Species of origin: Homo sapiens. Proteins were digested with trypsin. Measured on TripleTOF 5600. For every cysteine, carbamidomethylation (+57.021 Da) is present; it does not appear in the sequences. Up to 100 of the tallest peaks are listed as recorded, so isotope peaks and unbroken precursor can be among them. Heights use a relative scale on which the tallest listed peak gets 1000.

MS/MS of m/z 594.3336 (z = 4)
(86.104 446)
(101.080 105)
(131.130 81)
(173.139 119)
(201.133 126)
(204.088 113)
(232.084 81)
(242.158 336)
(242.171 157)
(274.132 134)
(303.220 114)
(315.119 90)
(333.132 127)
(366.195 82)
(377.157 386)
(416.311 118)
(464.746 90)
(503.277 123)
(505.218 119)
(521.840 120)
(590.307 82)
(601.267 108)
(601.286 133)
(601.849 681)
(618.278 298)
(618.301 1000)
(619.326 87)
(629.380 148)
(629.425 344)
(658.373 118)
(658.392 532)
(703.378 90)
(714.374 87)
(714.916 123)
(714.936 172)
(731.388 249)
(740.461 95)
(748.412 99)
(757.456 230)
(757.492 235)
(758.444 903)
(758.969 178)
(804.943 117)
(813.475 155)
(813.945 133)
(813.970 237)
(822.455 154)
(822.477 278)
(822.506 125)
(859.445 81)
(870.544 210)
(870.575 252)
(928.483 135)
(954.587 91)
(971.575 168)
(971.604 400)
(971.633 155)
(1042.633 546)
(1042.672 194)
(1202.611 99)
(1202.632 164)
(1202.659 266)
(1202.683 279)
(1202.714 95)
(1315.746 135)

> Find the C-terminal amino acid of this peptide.
Lysine, K.

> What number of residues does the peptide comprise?
20 residues in total.

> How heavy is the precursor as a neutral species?
The expression (m/z − 1.00728) × 4 evaluates to 2373.305 Da.

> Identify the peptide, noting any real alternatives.
IQFNDLQSLLCATLQNVLRK (0.99)

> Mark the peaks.
757.456 y6; 870.544 y7; 971.604 y8; 1042.633 y9; 1202.659 y10; 601.849 y10²⁺; 1315.746 y11; 658.373 y11²⁺; 714.916 y12²⁺; 758.444 y13²⁺; 822.477 y14²⁺; 618.278 b5; 859.445 b7; 954.587 y8-NH3; 813.475 y14-H2O²⁺; 813.945 y14-NH3²⁺; 601.267 b5-NH3; 813.970 y14-H2O²⁺ 13C